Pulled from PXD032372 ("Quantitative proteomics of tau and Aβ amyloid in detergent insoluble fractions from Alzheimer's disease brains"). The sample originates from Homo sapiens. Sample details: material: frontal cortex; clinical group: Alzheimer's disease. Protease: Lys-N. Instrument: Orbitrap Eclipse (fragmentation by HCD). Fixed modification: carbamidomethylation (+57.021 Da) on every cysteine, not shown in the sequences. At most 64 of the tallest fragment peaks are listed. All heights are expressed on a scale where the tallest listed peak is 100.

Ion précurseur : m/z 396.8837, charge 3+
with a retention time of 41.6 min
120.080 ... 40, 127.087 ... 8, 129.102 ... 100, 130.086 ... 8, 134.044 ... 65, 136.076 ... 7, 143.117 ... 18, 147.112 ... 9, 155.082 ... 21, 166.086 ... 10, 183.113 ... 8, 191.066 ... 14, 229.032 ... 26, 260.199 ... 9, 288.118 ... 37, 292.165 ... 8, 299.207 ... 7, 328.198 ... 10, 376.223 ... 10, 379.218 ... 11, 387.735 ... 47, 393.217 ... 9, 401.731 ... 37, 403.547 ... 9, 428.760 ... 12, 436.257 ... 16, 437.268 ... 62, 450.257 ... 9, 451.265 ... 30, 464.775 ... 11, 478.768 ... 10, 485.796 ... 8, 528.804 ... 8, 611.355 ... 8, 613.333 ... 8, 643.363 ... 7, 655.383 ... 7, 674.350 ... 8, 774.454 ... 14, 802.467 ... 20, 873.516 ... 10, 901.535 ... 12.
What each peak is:
120.080 imm F
134.044 y1
191.066 y2
288.118 y3
328.198 b5^2
393.217 b6-NH3^2
401.731 b6^2
451.265 b7^2
655.383 b5
Leading candidate: KELRQFVPGD
Probability correct: 0.99
Could also be: nothing close
Modified residues: none
Monoisotopic mass: 1187.6299 Da
Precursor error: -0.5 ppm
Matched intensity: 32%
Cleavages seen: 5 of 9
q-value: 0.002
Protein match: 2',3'-cyclic-nucleotide 3'-phosphodiesterase (CNP, P09543)
Residues: 221-230
Precursor neutral mass: 1187.629 Da
Cleavage: one end was not made by the enzyme
Order not fixed by the main ion series: K1-Q5